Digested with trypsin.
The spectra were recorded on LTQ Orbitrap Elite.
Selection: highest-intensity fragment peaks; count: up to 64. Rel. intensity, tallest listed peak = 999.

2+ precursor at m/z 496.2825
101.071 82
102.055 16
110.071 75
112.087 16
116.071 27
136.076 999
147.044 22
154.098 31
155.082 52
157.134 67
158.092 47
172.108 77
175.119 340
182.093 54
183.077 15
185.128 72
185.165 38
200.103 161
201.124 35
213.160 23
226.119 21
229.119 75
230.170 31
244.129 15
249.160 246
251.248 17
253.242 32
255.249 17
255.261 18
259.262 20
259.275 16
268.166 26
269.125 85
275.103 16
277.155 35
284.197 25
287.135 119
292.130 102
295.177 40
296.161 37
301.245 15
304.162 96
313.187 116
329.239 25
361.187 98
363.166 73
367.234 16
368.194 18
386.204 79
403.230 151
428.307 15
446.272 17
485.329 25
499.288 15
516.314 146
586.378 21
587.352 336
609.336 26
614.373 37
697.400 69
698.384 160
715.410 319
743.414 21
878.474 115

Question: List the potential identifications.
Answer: LYQAIVER
ID confidence: 99%

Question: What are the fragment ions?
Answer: 175.119 is y1 | 304.162 is y2 | 403.230 is y3 | 516.314 is y4 | 587.352 is y5 | 715.410 is y6 | 878.474 is y7 | 277.155 is b2 | 158.092 is y1-NH3 | 287.135 is y2-NH3 | 386.204 is y3-NH3 | 499.288 is y4-NH3 | 697.400 is y6-H2O | 698.384 is y6-NH3 | 249.160 is a2 | 157.134 is internal AI-CO | 172.108 is internal QA-CO | 185.128 is internal AI | 185.165 is internal IV-CO | 200.103 is internal QA | 201.124 is internal VE-CO | 213.160 is internal IV | 229.119 is internal VE | 284.197 is internal AIV | 292.130 is internal YQ | 313.187 is internal QAI | 363.166 is internal YQA | 101.071 is Q immonium | 102.055 is E immonium | 112.087 is R-NH3 immonium | 136.076 is Y immonium